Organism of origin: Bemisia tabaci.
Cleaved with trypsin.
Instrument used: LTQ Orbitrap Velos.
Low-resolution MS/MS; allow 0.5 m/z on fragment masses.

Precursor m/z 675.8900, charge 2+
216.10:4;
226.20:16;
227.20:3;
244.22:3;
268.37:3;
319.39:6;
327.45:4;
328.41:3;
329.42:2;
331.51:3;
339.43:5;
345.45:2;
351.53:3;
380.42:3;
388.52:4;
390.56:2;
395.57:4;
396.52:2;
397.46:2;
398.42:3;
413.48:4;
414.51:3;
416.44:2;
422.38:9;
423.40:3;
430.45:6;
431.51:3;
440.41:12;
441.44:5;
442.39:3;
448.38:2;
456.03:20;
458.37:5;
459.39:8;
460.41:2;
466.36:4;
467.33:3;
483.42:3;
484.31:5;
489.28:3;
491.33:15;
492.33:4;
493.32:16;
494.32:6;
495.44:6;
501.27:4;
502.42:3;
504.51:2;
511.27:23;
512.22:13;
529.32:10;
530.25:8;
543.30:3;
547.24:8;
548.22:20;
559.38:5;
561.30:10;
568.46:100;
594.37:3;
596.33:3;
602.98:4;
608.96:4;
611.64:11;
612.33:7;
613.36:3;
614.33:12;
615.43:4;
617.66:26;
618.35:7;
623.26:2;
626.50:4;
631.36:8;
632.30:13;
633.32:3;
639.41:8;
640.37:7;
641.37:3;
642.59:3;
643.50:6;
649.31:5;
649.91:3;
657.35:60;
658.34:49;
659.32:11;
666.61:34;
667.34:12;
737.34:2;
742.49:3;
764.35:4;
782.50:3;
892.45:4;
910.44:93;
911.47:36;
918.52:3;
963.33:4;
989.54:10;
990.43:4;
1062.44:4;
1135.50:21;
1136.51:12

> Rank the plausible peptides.
SQPKPAKPEVAAK, near certain

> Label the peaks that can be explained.
568.46 y_11++; 910.44 y_9; 911.47 y_9 M+1; 666.61 parent-H2O++; 1135.50 y_11; 456.03 y_9++; 632.30 y_12++; 1136.51 y_11 M+1; 614.33 y_6; 892.45 y_9-H2O; 216.10 b_2; 615.43 y_6 M+1; 1062.44 b_10; 963.33 b_9; 742.49 y_7; 596.33 y_6-H2O; 737.34 b_7

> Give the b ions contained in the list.
b2, b7, b9 and b10.

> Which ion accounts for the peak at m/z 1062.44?
m/z 1062.44, ion b_10, the first 10 residues (SQPKPAKPEV), charge 1+.